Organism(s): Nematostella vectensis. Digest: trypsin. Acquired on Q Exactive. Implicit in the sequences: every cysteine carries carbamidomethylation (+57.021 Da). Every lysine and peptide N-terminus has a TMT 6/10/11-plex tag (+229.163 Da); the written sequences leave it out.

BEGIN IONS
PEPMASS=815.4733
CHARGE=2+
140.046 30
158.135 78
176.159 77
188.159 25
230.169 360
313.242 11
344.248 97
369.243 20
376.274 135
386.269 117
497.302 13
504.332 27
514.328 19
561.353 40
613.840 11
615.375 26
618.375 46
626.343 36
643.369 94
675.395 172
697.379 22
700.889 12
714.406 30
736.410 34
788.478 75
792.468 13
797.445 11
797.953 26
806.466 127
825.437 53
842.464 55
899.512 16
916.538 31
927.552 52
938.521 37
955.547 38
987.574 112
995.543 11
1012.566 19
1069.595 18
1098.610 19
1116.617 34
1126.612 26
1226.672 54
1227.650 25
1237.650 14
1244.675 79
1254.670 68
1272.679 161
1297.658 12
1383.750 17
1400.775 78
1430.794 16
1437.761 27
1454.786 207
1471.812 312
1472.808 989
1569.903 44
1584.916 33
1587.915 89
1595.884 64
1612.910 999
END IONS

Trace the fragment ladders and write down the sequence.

From precursor m/z 815.4733 and charge 2+, the neutral mass comes to 1628.932 Da.

y ions read from the C-terminal end; the starting point is water plus a proton (19.018):
y1 376.274: +357.256 = K(+229.16)
y2 504.332: +128.058 = Q
y3 561.353: +57.021 = G
y4 618.375: +57.022 = G
y5 675.395: +57.020 = G
y6 788.478: +113.083 = L/I
y7 916.538: +128.060 = Q
y8 987.574: +71.036 = A
y9 1116.617: +129.043 = E
y10 1244.675: +128.058 = Q
From the end of the y ladder to the whole peptide (MH+): 385.26 = R with the terminal +229.16

b ladder as read from the N-terminus, with a proton (1.007) as the base:
b1 386.269: +385.262 = R with the terminal +229.16
b2 514.328: +128.059 = Q
b3 643.369: +129.041 = E
b4 714.406: +71.037 = A
b5 842.464: +128.058 = Q
b6 955.547: +113.083 = L/I
b7 1012.566: +57.019 = G
b8 1069.595: +57.029 = G
b9 1126.612: +57.017 = G
b10 1254.670: +128.058 = Q
Between the last b ion and the whole peptide (MH+ - H2O): 357.26 = K(+229.16)

The matched peptide is RQEAQIGGGQK, calculated mass 1628.936 Da. Telling L from I takes more than these masses.

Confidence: 99%
Interpreted peaks: 230.169: cleaved tag; 675.395: y5; 376.274: y1; 806.466: p-H2O 2+; 386.269: b1; 987.574: y8; 643.369: b3; 1244.675: y10; 788.478: y6; 1254.670: b10; 842.464: b5; 1226.672: y10-H2O; 825.437: b5-NH3; 927.552: a6; 618.375: y4; 561.353: y3; 955.547: b6; 938.521: b6-NH3; 626.343: b3-NH3; 1116.617: y9; 916.538: y7; 714.406: b4; 504.332: y2; 1126.612: b9; 615.375: a3; 1227.650: y10-NH3; 697.379: b4-NH3; 514.328: b2; 1098.610: y9-H2O; 1012.566: b7; 1069.595: b8; 899.512: y7-NH3; 1237.650: b10-NH3; 497.302: b2-NH3; 613.840: y10-H2O 2+; 995.543: b7-NH3